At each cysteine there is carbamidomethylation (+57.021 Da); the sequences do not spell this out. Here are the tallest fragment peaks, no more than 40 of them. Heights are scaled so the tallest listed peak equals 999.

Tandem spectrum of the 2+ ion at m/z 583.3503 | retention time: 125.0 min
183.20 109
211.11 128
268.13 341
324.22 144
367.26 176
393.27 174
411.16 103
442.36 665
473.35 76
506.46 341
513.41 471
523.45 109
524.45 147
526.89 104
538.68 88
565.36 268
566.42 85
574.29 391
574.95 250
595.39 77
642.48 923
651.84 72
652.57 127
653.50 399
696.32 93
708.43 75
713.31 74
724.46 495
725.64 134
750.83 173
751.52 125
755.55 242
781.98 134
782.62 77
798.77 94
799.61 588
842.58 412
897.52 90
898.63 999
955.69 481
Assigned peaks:
442.36: y(4)
513.41: y(5) +A
642.48: y(6) +E
755.55: y(7) +L
842.58: y(8) +S
955.69: y(9) +L
211.11: b(2) +(+26.02)-AI
324.22: b(3) +L
524.45: b(5) +SL
653.50: b(6) +E
724.46: b(7) +A
393.27: b(4)-H2O
506.46: b(5)-H2O
183.20: a(2)
574.29: p-H2O++
725.64: b(7) M+1
Peptide: (+26.02)-AILSLEAPIGR
Estimated confidence: 0.85
Modifications: an acetaldehyde adduct on the N-terminus; Monoisotopic mass: 1164.6867 Da; Error: -0.5 ppm; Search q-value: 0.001; Measured neutral mass: 1164.686 Da

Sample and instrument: The analysed material came from Staphylococcus aureus subsp. aureus str. Newman. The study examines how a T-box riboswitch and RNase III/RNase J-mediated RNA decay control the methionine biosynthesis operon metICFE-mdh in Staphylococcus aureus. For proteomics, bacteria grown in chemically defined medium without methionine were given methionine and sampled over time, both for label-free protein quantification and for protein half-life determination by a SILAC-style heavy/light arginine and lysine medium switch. The proteins underwent trypsin digestion. Note that fragmentation was by CID. Fragment masses are of low resolution, good to about 0.5 m/z.